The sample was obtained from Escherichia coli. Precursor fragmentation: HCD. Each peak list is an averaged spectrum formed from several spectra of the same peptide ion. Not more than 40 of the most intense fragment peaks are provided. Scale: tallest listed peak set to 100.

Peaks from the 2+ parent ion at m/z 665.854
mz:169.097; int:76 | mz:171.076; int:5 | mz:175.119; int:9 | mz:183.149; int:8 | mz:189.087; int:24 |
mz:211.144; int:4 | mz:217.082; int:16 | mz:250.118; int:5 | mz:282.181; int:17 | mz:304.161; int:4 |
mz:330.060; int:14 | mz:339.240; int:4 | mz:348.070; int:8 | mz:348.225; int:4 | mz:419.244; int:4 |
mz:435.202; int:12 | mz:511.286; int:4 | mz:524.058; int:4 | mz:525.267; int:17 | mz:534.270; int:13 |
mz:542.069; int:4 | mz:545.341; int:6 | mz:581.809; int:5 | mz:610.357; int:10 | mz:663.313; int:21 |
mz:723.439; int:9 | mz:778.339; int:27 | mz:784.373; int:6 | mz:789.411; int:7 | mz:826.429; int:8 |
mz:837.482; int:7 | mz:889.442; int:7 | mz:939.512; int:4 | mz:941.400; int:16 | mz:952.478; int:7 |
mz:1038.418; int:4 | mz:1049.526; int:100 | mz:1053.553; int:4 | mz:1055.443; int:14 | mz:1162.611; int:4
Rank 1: PAIPYEDLSVAR
Match confidence: 0.99
Cleavages seen: 6 of 11
Source protein: D-amino acid dehydrogenase (dadA, P0A6J5)
Residues: 403-414
Taxon: Escherichia coli
Fragment ions: 1049.526 y9; 169.097 b2; 282.181 b3; 525.267 y9(2+); 175.119 y1; 183.149 int(IP-CO); 952.478 y8; 789.411 y7; 545.341 y5; 581.809 y10(2+); 1162.611 y10; 211.144 int(IP)